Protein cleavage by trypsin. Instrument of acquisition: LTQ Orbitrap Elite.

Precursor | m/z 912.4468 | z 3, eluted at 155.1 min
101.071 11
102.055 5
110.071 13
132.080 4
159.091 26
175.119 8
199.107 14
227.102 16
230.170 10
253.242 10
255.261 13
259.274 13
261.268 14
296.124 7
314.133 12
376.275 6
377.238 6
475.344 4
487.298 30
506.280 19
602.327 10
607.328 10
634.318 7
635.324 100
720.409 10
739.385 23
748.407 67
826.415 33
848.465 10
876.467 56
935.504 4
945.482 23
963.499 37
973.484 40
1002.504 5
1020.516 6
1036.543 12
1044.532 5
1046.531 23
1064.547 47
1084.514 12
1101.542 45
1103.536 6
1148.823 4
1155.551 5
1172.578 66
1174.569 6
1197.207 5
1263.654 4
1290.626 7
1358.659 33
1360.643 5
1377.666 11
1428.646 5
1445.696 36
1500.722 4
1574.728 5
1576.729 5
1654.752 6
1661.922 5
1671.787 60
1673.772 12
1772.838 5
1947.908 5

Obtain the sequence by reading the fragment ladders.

In neutral form, the 3+ precursor at m/z 912.4468 has a mass of 2734.319 Da.

In the y series, reading runs from the C-terminus and begins at water plus a proton (19.018):
y1 175.119: +156.101 = R
y? 487.298: +312.179 = residues not identified by this step
y? 602.327: +115.029 = D
y? 739.385: +137.058 = H
y? 826.415: +87.030 = S
y? 973.484: +147.069 = F
y? 1101.542: +128.058 = Q
y? 1172.578: +71.036 = A
y? 1358.659: +186.081 = W
y? 1445.696: +87.037 = S
y? 1574.728: +129.032 = E
y? 1671.787: +97.059 = P
y? 1772.838: +101.051 = T
Going from the last y ion to the whole peptide (MH+): 962.49 = residues not identified by this step

Starting from a proton (1.007), the b series reads from the N-terminus:
b1 377.238: +376.231 = F with the terminal +229.16
b2 506.280: +129.042 = E
b3 635.324: +129.044 = E
b4 748.407: +113.083 = L/I
b5 876.467: +128.060 = Q
b6 963.499: +87.032 = S
b7 1064.547: +101.048 = T
b? 1377.666: +313.119 = residues not identified by this step

Combined: [+229.1629]-FEELQSTPESWAQFSHD[312.179 Da]R. These steps give only the mass of each gap. L stands for leucine or isoleucine, which have the same mass.

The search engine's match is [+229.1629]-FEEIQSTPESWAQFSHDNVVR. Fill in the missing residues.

312.179 = NVV (calculated 312.180)
Calculated mass 2734.319 Da; observed 2734.319 Da.

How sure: 99%
Peak assignments: 101.071: imm Q; 102.055: imm E; 110.071: imm H; 159.091: imm W; 175.119: y(1); 199.107: int(TP); 227.102: int(PE); 230.170: cleaved tag; 296.124: int(PES-18); 314.133: int(PES); 377.238: b(1); 487.298: y(4); 506.280: b(2); 602.327: y(5); 607.328: a(3); 635.324: b(3); 720.409: a(4); 739.385: y(6); 748.407: b(4); 826.415: y(7); 848.465: a(5); 876.467: b(5); 935.504: a(6); 945.482: b(6)-18; 963.499: b(6); 973.484: y(8); 1046.531: b(7)-18; 1064.547: b(7); 1084.514: y(9)-17; 1101.542: y(9); 1155.551: y(10)-17; 1172.578: y(10); 1358.659: y(11); 1360.643: b(10)-17; 1377.666: b(10); 1445.696: y(12); 1574.728: y(13); 1654.752: y(14)-17; 1671.787: y(14); 1772.838: y(15)